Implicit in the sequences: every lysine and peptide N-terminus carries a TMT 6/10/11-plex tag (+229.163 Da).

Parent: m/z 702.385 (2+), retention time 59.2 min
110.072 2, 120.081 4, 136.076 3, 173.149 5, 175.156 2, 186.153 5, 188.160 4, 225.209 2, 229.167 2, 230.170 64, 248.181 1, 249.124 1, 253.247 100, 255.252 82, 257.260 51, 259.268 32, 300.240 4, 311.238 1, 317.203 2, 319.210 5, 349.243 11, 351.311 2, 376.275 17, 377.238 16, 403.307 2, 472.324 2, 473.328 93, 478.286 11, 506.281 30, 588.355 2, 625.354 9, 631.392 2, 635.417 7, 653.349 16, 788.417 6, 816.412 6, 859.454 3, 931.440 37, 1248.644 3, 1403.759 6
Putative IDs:
* FEFYDPK 0.99
Intensity explained: 51%
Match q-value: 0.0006
Observed mass: 1402.755 Da
Order taken from the database: none
Assignments: y1 (376.275); y2 (473.328); y3 (588.355); b1 (377.238); b2 (506.281); b3 (653.349); b4 (816.412); b5 (931.440); a1 (349.243); a2 (478.286); a3 (625.354); a4 (788.417); precursor (1403.759); Imm-F (120.081); Imm-Y (136.076); whole tag (230.170)

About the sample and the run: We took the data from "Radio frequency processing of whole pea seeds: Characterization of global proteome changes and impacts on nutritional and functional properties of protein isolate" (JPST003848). The sample analysed here came from Lathyrus oleraceus subsp. oleraceus. Sample details: material: seed protein isolate. The proteins underwent trypsin digestion. MS instrument: Q Exactive.